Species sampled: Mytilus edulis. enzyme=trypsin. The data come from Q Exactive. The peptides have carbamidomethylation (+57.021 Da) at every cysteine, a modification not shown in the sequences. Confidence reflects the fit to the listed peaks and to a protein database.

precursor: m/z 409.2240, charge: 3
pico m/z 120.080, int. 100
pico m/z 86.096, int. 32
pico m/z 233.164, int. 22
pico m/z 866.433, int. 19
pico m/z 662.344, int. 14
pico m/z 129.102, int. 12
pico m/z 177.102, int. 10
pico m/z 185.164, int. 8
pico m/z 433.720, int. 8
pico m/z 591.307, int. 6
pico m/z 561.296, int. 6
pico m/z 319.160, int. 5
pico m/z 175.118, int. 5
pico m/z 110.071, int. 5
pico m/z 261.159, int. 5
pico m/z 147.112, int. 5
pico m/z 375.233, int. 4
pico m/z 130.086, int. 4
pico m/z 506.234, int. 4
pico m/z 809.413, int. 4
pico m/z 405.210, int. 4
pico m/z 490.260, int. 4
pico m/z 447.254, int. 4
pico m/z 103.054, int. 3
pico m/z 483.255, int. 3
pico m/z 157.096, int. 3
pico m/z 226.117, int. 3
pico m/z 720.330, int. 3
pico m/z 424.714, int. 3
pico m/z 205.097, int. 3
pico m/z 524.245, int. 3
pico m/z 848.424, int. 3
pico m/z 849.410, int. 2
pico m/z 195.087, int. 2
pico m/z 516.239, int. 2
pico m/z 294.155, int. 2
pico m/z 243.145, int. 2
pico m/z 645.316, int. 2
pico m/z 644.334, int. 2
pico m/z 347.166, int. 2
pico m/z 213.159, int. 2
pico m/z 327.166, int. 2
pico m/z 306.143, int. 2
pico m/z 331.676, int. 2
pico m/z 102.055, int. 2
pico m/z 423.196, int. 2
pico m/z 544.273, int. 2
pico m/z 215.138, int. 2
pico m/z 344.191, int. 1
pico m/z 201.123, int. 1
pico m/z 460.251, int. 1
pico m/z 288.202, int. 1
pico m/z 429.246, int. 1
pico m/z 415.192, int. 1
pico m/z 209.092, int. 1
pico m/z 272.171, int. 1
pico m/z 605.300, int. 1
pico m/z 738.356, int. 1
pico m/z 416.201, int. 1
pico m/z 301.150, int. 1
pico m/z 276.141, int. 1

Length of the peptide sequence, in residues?
Number of residues: 11.

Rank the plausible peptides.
{"FLVGFTNKGDK": "near certain, 99%"}

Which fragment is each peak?
y1 = 147.112; y3 = 319.160; y4 = 447.254; y5 = 561.296; y6 = 662.344; y6^2 = 331.676; y7 = 809.413; y7^2 = 405.210; y8 = 866.433; y8^2 = 433.720; y9^2 = 483.255; b2 = 261.159; y1-18 = 129.102; y1-17 = 130.086; y3-18 = 301.150; y4-18 = 429.246; y5-17 = 544.273; y6-18 = 644.334; y6-17 = 645.316; y8-18 = 848.424; y8-17 = 849.410; y8-18^2 = 424.714; b2-18 = 243.145; a2 = 233.164; int(VG) = 157.096; int(GF-28) = 177.102; int(LV-28) = 185.164; int(GF) = 205.097; int(LV) = 213.159; int(GFT) = 306.143; int(TNK) = 344.191; int(NKGD) = 415.192; imm. L/I = 86.096; imm. F = 120.080

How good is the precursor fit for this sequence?
The error is -0.1 ppm relative to the theoretical m/z of 409.2240.